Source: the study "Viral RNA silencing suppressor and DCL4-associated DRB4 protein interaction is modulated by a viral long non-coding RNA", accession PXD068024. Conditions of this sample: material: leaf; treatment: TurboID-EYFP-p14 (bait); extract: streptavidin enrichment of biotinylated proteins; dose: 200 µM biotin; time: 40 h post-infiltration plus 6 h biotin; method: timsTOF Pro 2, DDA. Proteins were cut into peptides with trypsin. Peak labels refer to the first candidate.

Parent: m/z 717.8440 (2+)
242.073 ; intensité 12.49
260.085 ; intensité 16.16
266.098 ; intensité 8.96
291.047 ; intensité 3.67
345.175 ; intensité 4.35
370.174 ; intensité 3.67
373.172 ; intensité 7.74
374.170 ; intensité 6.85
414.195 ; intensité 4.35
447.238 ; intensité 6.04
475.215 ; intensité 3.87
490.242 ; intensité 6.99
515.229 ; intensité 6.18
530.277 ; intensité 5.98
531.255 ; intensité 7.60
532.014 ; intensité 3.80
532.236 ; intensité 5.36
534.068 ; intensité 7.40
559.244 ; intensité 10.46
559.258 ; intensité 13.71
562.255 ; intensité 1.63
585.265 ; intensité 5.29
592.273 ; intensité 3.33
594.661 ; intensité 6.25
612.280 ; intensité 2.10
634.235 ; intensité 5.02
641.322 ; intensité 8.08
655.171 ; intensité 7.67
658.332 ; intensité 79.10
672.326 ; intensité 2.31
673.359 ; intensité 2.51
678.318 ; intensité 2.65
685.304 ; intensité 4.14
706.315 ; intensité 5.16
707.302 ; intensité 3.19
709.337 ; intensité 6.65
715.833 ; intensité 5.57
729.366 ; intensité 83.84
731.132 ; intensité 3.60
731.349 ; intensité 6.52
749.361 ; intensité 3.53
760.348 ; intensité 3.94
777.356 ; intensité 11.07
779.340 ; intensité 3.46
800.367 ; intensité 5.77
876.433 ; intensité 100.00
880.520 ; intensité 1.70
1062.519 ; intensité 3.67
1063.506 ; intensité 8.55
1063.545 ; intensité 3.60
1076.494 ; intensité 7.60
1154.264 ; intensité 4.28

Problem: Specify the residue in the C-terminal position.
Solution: Arginine (R)

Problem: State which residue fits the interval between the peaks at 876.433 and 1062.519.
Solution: The difference is 186.086, which corresponds to tryptophan (W), residue mass 186.079.

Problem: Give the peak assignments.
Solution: y3 = 490.242, y5 = 658.332, y6 = 729.366, y7 = 876.433, y8 = 1062.519, b3 = 260.085, b4 = 373.172, b5 = 559.258, b6 = 706.315, b7 = 777.356, b3-H2O = 242.073, a4 = 345.175, a5 = 531.255, a7 = 749.361, precursor-NH3^2 = 709.337, int(LWF) = 447.238

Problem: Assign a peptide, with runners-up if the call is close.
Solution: DSGLWFAPAEWR (confident, 99%)

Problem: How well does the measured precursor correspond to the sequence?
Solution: Compared with the calculated m/z (717.8437), the error amounts to +0.5 ppm.

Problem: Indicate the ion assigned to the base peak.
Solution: The signal at m/z 876.433 corresponds to y7, namely the last 7 residues (FAPAEWR), charge 1+.